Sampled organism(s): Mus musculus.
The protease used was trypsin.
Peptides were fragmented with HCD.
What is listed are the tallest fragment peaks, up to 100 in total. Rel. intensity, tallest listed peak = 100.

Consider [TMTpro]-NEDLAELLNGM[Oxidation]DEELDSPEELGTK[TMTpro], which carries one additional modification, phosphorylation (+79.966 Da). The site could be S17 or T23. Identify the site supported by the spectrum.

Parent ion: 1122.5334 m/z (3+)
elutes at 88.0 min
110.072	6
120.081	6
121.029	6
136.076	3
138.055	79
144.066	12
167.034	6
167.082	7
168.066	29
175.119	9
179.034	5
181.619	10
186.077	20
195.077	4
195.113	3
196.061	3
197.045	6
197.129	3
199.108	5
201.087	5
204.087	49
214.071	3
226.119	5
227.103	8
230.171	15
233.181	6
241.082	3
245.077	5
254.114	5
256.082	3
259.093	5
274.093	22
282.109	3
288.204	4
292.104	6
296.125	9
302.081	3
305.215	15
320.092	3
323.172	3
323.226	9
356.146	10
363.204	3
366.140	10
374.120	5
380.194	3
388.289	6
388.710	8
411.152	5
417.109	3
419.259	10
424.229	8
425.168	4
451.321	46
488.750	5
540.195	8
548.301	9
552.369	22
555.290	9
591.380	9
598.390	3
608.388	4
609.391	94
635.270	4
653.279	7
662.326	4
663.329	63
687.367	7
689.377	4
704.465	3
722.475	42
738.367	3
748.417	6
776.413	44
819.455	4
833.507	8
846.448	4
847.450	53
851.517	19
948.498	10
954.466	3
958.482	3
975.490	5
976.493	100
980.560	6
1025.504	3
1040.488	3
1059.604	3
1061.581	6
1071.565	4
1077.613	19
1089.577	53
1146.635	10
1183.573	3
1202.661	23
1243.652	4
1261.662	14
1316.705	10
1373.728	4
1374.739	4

y2 at 552.369, y3 at 609.391 and y4 at 722.475 can be matched with the modification on S17, but not with it on T23. Site = S17; peptide = [TMTpro]-NEDLAELLNGM[Oxidation]DEELDS[Phospho]PEELGTK[TMTpro].

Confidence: very strong, 99%
Annotated peaks:
- int(PE-28), 199.108
- int(AE), 201.087
- int(PE), 227.103
- int(EE-18), 241.082
- int(ED), 245.077
- int(EE), 259.093
- tag ion, 305.215
- int(GM[Oxidation]D), 320.092
- int(PEE), 356.146
- int(DEE), 374.120
- b1, 419.259
- y1, 451.321
- b2, 548.301
- y2, 552.369
- y3-18, 591.380
- y3, 609.391
- b3, 663.329
- y4-18, 704.465
- y4, 722.475
- a4, 748.417
- b4, 776.413
- a5, 819.455
- y5-18, 833.507
- b5, 847.450
- y5, 851.517
- a6, 948.498
- b6-18, 958.482
- b6, 976.493
- y6, 980.560
- y7-18, 1059.604
- a7, 1061.581
- b7-18, 1071.565
- y7, 1077.613
- b7, 1089.577
- y8-98, 1146.635
- b8, 1202.661
- y9-98, 1261.662
- b9, 1316.705
- b10, 1373.728
- y10-98, 1374.739